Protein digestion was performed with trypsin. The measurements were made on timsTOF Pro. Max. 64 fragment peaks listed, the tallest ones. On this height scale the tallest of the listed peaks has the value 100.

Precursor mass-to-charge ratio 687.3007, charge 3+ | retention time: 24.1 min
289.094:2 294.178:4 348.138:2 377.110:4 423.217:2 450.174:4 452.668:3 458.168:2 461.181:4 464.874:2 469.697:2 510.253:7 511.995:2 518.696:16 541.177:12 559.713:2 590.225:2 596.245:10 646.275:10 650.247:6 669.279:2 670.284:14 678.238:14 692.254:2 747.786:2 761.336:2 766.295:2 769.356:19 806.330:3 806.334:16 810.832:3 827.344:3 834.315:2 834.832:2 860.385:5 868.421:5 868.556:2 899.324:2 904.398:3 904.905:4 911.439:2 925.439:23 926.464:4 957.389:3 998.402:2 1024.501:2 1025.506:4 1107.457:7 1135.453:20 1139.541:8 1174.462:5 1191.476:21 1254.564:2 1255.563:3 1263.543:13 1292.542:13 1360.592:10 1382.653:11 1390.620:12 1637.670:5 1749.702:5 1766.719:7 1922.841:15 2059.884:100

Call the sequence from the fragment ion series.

The neutral mass calculated from the precursor m/z 687.3007 and charge 3+ is 2058.880 Da.

Series: y; read from: C-terminus; start: water plus a proton (19.018):
y2 294.178: +275.160 = tentatively F + K, order unknown
y3 423.217: +129.039 = E
y4 510.253: +87.036 = S
y5 670.284: +160.031 = C(+57.02)
y6 769.356: +99.072 = V
y7 868.421: +99.065 = V
y8 925.439: +57.018 = G
y9 1024.501: +99.062 = V
y10 1139.541: +115.040 = D
y11 1254.564: +115.023 = D
y12 1382.653: +128.089 = K
y ion 1922.841: +540.188 = residues left unassigned
Step from the last y ion to MH+: 137.05 = H

b-ion ladder, read starting at the N-terminus, from a single proton (1.007):
b ion 541.177: +540.170 = residues left unassigned
b ion 678.238: +137.061 = H
b ion 806.334: +128.096 = K
b ion 1135.453: +329.119 = residues left unassigned
b ion 1390.620: +255.167 = tentatively R + V, order unknown
b ion 1637.670: +247.050 = tentatively C(+57.02) + S, order unknown
b ion 1766.719: +129.049 = E
From the end of the b ladder to the whole peptide (MH+, less water): 275.16 = tentatively F + K, order unknown

Across the two ladders, b 541.177 to the complement of y 1922.841: 403.12 = residues left unassigned

The steps fix H{403.12}HKDDVGVVC[+57.0215]SE{275.160}, where a mass stands for residues that they leave open.

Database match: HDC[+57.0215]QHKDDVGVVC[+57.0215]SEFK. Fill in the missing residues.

403.12: DC[+57.0215]Q, 403.116 by calculation
275.160: FK, 275.163 by calculation
The whole peptide comes to 2058.889 Da, against 2058.880 measured.

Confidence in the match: confident, 99%
Ion assignments:
- 2059.884: prec
- 925.439: y8
- 1135.453: b9
- 769.356: y6
- 806.334: b6
- 518.696: b8^2+
- 1922.841: y16
- 670.284: y5
- 678.238: b5
- 541.177: b4
- 1390.620: b12
- 1382.653: y12
- 646.275: b11^2+
- 1139.541: y10
- 1107.457: a9
- 510.253: y4
- 1766.719: b15
- 650.247: a5
- 1637.670: b14
- 1174.462: b10-H2O
- 1749.702: b15-NH3
- 868.421: y7
- 294.178: y2
- 904.905: y15^2+ 13C
- 461.181: b7^2+
- 377.110: int(C[+57.0215]SE)
- 904.398: y15^2+
- 1255.563: y11 13C
- 452.668: b7-NH3^2+
- 810.832: b14-NH3^2+
- 957.389: b16^2+
- 1254.564: y11
- 289.094: int(C[+57.0215]Q)
- 1024.501: y9
- 423.217: y3
- 559.713: b9-NH3^2+